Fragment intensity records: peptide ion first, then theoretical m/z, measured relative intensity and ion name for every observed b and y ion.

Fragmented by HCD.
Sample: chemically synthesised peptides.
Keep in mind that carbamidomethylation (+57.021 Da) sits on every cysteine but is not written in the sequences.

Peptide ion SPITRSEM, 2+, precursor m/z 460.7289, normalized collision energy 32
150.06 10 y1
185.09 21 b2
278.17 1 b5^2
298.18 2 b3
386.20 2 b7^2
417.21 51 y7^2
522.23 12 y4
555.32 2 b5
623.28 100 y5
736.37 96 y6
771.40 7 b7
833.42 12 y7

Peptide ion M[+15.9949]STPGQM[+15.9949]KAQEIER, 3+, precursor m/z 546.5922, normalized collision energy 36
175.12 36 y1
235.07 76 b2
304.16 12 y2
336.12 7 b3
417.25 25 y3
437.24 7 y7^2
510.76 11 y8^2
546.29 44 y4
603.30 33 y10^2
651.83 100 y11^2
674.35 51 y5
702.35 11 y12^2
745.38 94 y6
873.48 38 y7
1020.51 12 y8
1205.59 2 y10

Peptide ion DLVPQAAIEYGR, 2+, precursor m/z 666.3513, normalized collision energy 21
229.12 17 b2
328.19 11 b3
502.76 100 y9^2
524.25 1 y4
552.30 7 y10^2
708.37 2 y6
779.40 2 y7
1004.52 27 y9

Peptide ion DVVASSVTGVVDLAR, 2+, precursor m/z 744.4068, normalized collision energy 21
175.12 6 y1
215.10 28 b2
246.16 9 y2
314.17 38 b3
385.21 34 b4
472.24 19 b5
474.27 19 y4
573.34 31 y5
587.82 9 y12^2
637.36 25 y13^2
658.34 12 b7
672.40 12 y6
729.43 56 y7
759.39 19 b8
830.47 100 y8
915.48 12 b10
929.54 25 y9
1014.55 6 b11
1016.57 38 y10
1103.61 41 y11
1174.64 41 y12

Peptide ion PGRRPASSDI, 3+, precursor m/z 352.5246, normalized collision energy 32
132.10 17 y1
234.15 2 b4^2
311.18 2 b3
318.19 3 b6^2
361.71 9 b7^2
405.22 13 b8^2
462.74 100 b9^2
467.28 3 b4

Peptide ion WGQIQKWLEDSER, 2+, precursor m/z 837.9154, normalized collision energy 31
175.12 25 y1
372.17 70 b3
391.19 35 y3
485.25 20 b4
506.22 20 y4
613.31 10 b5
635.26 20 y5
652.34 5 y10^2
716.36 20 y11^2
744.88 25 y12^2
748.35 55 y6
927.48 5 b7
934.43 100 y7
1062.52 55 y8
1190.58 65 y9
1284.64 15 b10
1303.66 20 y10

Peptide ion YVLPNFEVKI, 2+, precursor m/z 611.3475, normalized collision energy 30
132.10 3 y1
260.20 9 y2
263.14 100 b2
359.27 5 y3
376.22 10 b3
423.74 28 y7^2
480.28 20 y8^2
488.31 3 y4
635.38 5 y5
749.42 8 y6
846.47 96 y7
863.43 2 b7
959.56 46 y8
1058.62 6 y9

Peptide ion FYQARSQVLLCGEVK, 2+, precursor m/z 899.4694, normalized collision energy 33
147.11 63 y1
246.18 100 y2
311.14 15 b2
432.25 45 y4
439.20 12 b3
490.75 25 b8^2
510.23 10 b4
547.29 20 b9^2
592.28 74 y5
666.34 17 b5
705.36 29 y6
744.40 10 y13^2
818.44 30 y7
825.94 12 y14^2
826.42 14 b14^2
881.43 29 b7
980.49 67 b8
1093.58 74 b9
1132.60 14 y10
1206.66 96 b10
1366.69 12 b11
1423.72 19 b12
1552.76 82 b13
1651.83 13 b14

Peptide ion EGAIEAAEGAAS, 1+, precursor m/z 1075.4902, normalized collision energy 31
258.11 100 b3
371.19 26 b4
500.24 18 b5
571.27 48 b6
642.31 42 b7
828.37 35 b9
899.41 13 b10

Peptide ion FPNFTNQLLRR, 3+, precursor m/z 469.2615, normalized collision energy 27
175.12 4 y1
245.13 8 b2
359.17 3 b3
400.25 3 y6^2
450.77 14 y7^2
524.31 36 y8^2
581.33 100 y9^2
629.85 67 y10^2

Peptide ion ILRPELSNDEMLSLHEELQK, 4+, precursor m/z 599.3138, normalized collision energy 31
147.11 30 y1
227.18 13 b2
275.17 9 y2
305.19 15 b5^2
361.73 10 b6^2
383.28 22 b3
388.26 9 y3
392.20 20 y6^2
405.25 16 b7^2
448.75 9 y7^2
462.27 5 b8^2
492.26 38 y8^2
517.30 12 y4
519.78 10 b9^2
548.80 48 y9^2
584.30 6 b10^2
609.37 100 b5
614.32 50 y10^2
646.34 22 y5
671.33 4 y17^3
678.85 26 y11^2
707.36 2 b18^3
722.46 54 b6
723.36 8 y18^3
736.36 35 y12^2
749.88 3 b13^2
750.05 7 b19^3
761.05 25 y19^3
783.40 41 y6
793.38 18 y13^2
806.42 2 b14^2
809.49 26 b7
836.90 12 y14^2
896.48 15 y7
923.53 8 b8
983.52 40 y8
1004.00 2 b17^2
1038.56 7 b9
1060.54 2 b18^2
1096.60 13 y9
1167.60 4 b10
1227.64 4 y10

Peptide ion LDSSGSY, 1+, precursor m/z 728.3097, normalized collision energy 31
182.08 62 y1
229.12 100 b2
269.11 71 y2
316.15 44 b3
326.13 28 y3
413.17 22 y4
460.20 16 b5
500.20 29 y5